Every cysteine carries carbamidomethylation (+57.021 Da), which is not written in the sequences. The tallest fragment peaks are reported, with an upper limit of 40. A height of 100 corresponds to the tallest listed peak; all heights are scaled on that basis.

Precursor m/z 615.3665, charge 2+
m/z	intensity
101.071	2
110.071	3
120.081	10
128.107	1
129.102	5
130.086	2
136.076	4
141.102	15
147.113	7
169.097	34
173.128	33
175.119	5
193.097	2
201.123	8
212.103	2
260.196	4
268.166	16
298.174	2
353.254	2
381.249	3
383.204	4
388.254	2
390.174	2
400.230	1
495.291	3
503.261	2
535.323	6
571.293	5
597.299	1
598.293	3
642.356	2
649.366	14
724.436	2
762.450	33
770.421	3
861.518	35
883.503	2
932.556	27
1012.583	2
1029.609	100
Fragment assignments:
  147.113 y1 +K
  260.196 y2 +L
  388.254 y3 +Q
  535.323 y4 +F
  649.366 y5 +N
  762.450 y6 +L
  861.518 y7 +V
  932.556 y8 +A
  1029.609 y9 +P
  201.123 b2 +SL
  298.174 b3 +P
  129.102 y1-H2O
  130.086 y1-NH3
  1012.583 y9-NH3
  173.128 a2
  141.102 internal-PA-CO
  169.097 internal-PA
  268.166 internal-PAV
  381.249 internal-LPAV
  390.174 internal-NFQ
  495.291 internal-PAVLN
  503.261 internal-LNFQ
  642.356 internal-PAVLNF
  101.071 imm(Q)
  120.081 imm(F)
Rank 1: SLPAVLNFQLK
Posterior probability: 99%
Alternatives: none
Matched intensity: 90%; Cleavages seen: 9 of 10; Precursor neutral mass: 1228.718 Da; Stretches of unproven order: S1-L2

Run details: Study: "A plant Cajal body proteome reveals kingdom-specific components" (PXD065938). Taxonomy: Nicotiana benthamiana. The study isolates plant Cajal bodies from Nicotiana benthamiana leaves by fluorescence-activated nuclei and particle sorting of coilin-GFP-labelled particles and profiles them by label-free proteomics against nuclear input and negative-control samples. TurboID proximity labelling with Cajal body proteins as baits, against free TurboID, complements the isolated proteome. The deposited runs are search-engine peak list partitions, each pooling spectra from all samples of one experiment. The sample: material: leaf nuclear fractions and isolated Cajal bodies; extract: fluorescence-activated sorted nuclei and particles, crosslink reversed; method: label-free, Orbitrap Exploris 480, top20 HCD; pooled peak list. Proteins were proteolysed with trypsin. The software merged each recognised isotope cluster into one peak at charge 1.